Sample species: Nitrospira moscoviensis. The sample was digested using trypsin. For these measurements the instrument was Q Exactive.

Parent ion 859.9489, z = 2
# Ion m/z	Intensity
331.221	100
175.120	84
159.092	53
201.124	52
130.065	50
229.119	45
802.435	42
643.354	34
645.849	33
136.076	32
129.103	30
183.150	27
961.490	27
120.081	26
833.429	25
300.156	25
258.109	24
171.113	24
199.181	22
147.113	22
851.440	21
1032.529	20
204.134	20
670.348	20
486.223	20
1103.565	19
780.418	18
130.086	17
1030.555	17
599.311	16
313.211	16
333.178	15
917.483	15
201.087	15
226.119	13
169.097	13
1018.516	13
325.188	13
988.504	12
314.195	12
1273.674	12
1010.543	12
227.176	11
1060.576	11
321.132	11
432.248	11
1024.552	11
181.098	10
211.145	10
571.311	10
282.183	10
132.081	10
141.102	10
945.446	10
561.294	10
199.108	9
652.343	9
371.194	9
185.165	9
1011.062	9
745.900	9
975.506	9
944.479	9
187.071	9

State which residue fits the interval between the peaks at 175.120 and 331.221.
A gap of 156.101 fits arginine (R), residue mass 156.101.

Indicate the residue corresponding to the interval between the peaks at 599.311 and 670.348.
The gap is 71.037, which matches alanine (A), residue mass 71.037.

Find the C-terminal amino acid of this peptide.
Residue: arginine (R).

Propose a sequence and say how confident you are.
{"DIAEGLAAQGFTVDRR": "99%"}

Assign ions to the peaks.
mz,ion
331.221,y2
175.120,y1
201.124,a2
229.119,b2
802.435,y15²⁺
645.849,y12²⁺
961.490,y8-NH3
120.081,F immonium
833.429,y7-NH3
300.156,b3
258.109,internal-AEG
171.113,internal-GL
851.440,p-NH3²⁺
1032.529,y9-NH3
670.348,b7
486.223,b5
1103.565,y10-NH3
599.311,b6
313.211,y2-H2O
201.087,internal-AE
314.195,y2-NH3
1273.674,y12-NH3
571.311,a6
652.343,b7-H2O
371.194,internal-IAEG
745.900,y14²⁺
187.071,internal-EG

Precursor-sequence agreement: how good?
The m/z should be 859.9446 in theory, so the error is +4.9 ppm.